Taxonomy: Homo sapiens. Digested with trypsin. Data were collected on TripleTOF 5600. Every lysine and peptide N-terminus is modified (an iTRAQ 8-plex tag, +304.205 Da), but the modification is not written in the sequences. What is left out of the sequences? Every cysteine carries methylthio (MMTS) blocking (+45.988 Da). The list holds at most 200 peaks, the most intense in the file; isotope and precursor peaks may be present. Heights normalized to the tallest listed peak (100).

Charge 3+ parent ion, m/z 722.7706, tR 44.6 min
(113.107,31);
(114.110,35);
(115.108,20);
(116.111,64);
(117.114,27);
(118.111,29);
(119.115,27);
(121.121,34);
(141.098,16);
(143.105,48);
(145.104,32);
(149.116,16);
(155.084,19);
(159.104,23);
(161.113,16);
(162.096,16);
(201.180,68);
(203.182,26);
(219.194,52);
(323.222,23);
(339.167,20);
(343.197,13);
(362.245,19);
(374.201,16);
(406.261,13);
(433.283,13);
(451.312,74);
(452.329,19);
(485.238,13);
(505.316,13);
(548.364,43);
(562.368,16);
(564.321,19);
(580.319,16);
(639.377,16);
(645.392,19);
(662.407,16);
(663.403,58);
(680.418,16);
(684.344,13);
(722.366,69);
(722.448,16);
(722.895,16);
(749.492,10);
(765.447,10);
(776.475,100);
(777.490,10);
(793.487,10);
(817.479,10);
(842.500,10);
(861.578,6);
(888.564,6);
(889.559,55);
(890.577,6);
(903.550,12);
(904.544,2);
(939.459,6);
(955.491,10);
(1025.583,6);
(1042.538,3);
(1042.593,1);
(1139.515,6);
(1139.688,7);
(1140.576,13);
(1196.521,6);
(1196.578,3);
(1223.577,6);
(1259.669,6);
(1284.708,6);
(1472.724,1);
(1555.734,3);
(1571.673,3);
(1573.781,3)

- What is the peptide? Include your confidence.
  1. TGTVLIPGTTQLTQK - very strong

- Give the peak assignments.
  451.312,y1
680.418,y3
639.377,y9(2+)
406.261,b1
564.321,b3
663.403,b4
776.475,b5
889.559,b6
662.407,y3-H2O
903.550,y5-H2O
793.487,y12-NH3(2+)
645.392,b4-H2O
343.197,internal-TQL
113.107,reporter ion
114.110,reporter ion
115.108,reporter ion
116.111,reporter ion
117.114,reporter ion
118.111,reporter ion
119.115,reporter ion
121.121,reporter ion

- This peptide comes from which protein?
  Acyl-coenzyme A synthetase ACSM3, mitochondrial (ACSM3, Q53FZ2), residues 143 to 157.

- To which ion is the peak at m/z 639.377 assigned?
  The peak at m/z 639.377 is y9(2+): the last 9 residues (PGTTQLTQK), charge 2+.

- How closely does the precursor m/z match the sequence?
  Compared with the calculated m/z (722.7700), the error amounts to +0.9 ppm.

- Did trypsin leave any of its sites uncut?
  No site was missed.